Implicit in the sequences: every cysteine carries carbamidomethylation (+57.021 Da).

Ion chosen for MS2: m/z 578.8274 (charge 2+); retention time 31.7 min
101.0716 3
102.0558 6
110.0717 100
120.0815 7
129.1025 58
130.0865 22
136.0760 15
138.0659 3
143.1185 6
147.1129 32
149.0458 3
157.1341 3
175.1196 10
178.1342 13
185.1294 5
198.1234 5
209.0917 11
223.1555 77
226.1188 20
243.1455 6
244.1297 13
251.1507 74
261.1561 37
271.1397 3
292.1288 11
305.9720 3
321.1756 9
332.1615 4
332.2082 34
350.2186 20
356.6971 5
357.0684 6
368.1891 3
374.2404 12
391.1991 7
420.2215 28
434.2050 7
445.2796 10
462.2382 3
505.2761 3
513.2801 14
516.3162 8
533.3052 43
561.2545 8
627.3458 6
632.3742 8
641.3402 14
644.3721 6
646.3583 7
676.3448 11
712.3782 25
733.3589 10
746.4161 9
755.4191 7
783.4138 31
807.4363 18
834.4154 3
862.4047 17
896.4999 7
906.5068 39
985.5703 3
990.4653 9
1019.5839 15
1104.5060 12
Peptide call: HLVYQAAINK 0.99
Mass error: +0.2 ppm
Intensity explained: 74%
Backbone bonds with an ion: 9 of 9
Source protein: Butyryl-CoA dehydrogenase (bcd2, Q18AQ1)
Residues: 296-305
Neutral mass: 1155.640 Da
Fragment annotation:
m/z 147.1129: y1
m/z 261.1561: y2
m/z 374.2404: y3
m/z 445.2796: y4
m/z 516.3162: y5
m/z 644.3721: y6
m/z 807.4363: y7
m/z 906.5068: y8
m/z 1019.5839: y9
m/z 251.1507: b2
m/z 350.2186: b3
m/z 513.2801: b4
m/z 641.3402: b5
m/z 321.1756: b5 2+
m/z 712.3782: b6
m/z 356.6971: b6 2+
m/z 783.4138: b7
m/z 896.4999: b8
m/z 129.1025: y1-H2O
m/z 130.0865: y1-NH3
m/z 243.1455: y2-H2O
m/z 244.1297: y2-NH3
m/z 627.3458: y6-NH3
m/z 332.2082: b3-H2O
m/z 223.1555: a2
m/z 755.4191: a7
m/z 157.1341: internal AI-CO
m/z 185.1294: internal AI
m/z 271.1397: internal QAA
m/z 292.1288: internal YQ
m/z 391.1991: internal VYQ
m/z 434.2050: internal YQAA
m/z 462.2382: internal VYQA
m/z 101.0716: Q immonium
m/z 110.0717: H immonium
m/z 136.0760: Y immonium
Likely interfering peptide: LRNEYGEQNVIASSR (3+), giving y1 175.1196, y4 420.2215, y5 533.3052, y6 632.3742, b5 676.3448, b6 733.3589, y7 746.4161, b7 862.4047, b8 990.4653, b9 1104.5060

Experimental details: Material from Clostridioides difficile 630 was analysed. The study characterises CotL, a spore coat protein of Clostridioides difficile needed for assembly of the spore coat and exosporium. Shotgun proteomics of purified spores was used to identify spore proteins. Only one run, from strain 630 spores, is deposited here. Recorded for this sample: strain: 630; material: spores; extract: total spore proteins, urea 8 M. Digestion was done with trypsin. The measurements used Q Exactive HF as the mass spectrometer and HCD for fragmentation.